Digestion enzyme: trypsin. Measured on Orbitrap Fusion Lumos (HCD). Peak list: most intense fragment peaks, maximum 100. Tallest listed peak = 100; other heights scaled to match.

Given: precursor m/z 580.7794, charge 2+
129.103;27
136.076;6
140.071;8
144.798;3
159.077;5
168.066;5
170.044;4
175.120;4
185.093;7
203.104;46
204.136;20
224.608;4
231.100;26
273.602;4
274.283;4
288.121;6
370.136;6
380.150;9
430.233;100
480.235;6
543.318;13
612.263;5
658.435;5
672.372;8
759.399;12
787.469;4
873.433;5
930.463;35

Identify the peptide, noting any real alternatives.
TEGNSEIPEGK [99%]

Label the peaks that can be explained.
129.103 → y1-H2O
203.104 → a2
204.136 → y2
231.100 → b2
288.121 → b3
430.233 → y4
543.318 → y5
759.399 → y7
873.433 → y8
930.463 → y9

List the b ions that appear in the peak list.
b2 and b3.

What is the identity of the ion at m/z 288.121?
The signal at m/z 288.121 is annotated b3: the first 3 residues (TEG), charge 1+.

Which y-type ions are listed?
y2, y4, y5, y7, y8 and y9.

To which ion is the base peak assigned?
The ion at m/z 430.233 is y4, corresponding to the last 4 residues (PEGK), charge 1+.